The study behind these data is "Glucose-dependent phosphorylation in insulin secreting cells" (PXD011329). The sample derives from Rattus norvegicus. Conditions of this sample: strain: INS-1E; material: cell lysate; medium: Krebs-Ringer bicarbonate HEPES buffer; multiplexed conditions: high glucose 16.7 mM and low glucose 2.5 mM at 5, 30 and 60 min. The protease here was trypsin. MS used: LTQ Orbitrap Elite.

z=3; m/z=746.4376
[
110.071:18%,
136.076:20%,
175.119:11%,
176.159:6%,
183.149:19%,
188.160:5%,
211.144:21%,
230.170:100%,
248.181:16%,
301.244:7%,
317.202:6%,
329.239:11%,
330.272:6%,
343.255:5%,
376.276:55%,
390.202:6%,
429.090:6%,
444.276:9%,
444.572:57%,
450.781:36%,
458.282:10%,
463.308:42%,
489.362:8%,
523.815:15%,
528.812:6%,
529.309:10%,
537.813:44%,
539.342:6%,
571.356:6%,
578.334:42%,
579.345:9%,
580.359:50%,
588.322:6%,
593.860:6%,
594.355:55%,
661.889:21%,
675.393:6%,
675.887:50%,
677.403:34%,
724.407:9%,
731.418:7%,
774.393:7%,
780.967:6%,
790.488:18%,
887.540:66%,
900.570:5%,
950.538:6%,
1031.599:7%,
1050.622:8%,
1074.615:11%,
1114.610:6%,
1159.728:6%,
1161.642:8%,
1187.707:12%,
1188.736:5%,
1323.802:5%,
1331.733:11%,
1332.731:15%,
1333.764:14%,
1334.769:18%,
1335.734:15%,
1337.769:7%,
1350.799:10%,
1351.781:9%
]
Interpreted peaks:
* 136.076 = imm(Y)
* 183.149 = int(PL-CO)
* 211.144 = int(PL)
* 230.170 = tag ion
* 376.276 = y1
* 444.276 = y6++
* 450.781 = b4++
* 463.308 = y2
* 528.812 = b6-H2O++
* 537.813 = b6++
* 578.334 = y3
* 594.355 = b7++
* 675.887 = b8++
* 677.403 = y4
* 724.407 = b9++
* 790.488 = y5
* 887.540 = y6
* 1074.615 = b6
* 1187.707 = b7
Ranked matches: {"[+229.1629]-TK[+229.1629]PDSSLYPLVDSK[+229.1629]": "firm"}
Mods: a TMT 6/10/11-plex tag on the N-terminus, a TMT 6/10/11-plex tag on K2 and a TMT 6/10/11-plex tag on K14; Elemental formula: C93[13C]12H172N19[15N]3O30; Error: -0.6 ppm; Backbone bonds with an ion: 9 of 13; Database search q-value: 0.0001; Protein's organism: Rattus norvegicus; Measured neutral mass: 2236.291 Da